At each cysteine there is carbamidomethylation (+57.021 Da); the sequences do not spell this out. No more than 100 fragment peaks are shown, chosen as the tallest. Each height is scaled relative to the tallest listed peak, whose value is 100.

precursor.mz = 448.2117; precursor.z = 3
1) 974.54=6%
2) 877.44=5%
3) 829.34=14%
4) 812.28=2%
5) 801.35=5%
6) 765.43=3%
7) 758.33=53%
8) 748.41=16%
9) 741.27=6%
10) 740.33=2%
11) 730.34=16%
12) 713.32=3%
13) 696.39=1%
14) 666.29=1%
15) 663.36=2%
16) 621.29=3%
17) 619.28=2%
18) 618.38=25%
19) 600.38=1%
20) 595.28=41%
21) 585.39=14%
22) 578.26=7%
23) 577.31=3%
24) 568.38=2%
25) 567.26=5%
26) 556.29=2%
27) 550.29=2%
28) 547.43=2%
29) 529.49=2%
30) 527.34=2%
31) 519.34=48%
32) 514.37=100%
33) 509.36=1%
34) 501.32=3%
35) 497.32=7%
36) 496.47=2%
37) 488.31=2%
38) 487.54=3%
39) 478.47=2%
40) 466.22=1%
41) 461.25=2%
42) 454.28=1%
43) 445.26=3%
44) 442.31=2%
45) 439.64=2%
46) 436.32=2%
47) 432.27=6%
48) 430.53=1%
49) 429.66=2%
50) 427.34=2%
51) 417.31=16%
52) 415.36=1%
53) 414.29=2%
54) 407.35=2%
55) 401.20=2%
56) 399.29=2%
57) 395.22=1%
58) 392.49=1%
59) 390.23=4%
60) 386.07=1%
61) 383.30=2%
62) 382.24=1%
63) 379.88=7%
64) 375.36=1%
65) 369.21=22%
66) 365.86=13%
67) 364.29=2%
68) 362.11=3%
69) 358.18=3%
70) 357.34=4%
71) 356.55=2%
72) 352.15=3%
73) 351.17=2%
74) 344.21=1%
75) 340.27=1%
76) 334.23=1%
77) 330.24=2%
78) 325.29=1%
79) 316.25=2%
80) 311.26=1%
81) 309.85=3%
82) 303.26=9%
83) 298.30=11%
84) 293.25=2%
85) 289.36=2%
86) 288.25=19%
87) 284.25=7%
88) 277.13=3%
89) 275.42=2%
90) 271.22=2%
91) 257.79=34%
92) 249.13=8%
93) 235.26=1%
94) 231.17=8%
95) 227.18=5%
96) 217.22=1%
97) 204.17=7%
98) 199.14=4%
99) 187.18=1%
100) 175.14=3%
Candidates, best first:
- CAHPEYAPELR (99%)
PTMs: only the fixed ones | Chemical formula: C58H87N17O18S | Bond coverage: 9 of 10 | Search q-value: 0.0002
Annotated peaks:
514.37,y(4)
758.33,b(6)
519.34,b(9)-H2O++
595.28,b(5)
257.79,y(4)++
369.21,b(3)
288.25,y(2)
730.34,a(6) or y(6)-H2O
417.31,y(3)
748.41,y(6)
585.39,y(5)
829.34,b(7)
298.30,b(5)++
497.32,y(4)-NH3
379.88,b(6)++
204.17,a(2)
974.54,y(8)
877.44,y(7)
577.31,b(5)-H2O
175.14,y(1)
399.29,y(3)-H2O
556.29,y(9)++
271.22,y(2)-NH3

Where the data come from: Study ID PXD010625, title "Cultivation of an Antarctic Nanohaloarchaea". Recorded for this sample: run type: fraction series; organism: Candidatus Nanohaloarchaeum antarcticus with Halorubrum lacusprofundi (enrichment co-culture); material: cells (whole cell protein extract); extract: SDS-PAGE gel slice, in-gel trypsin digest; fraction: gel slice 52-95 kDa. Proteins were cut into peptides with trypsin. MS/MS acquired on Orbitrap Fusion Lumos. Fragments were measured at unit resolution, so match them within 0.5 m/z.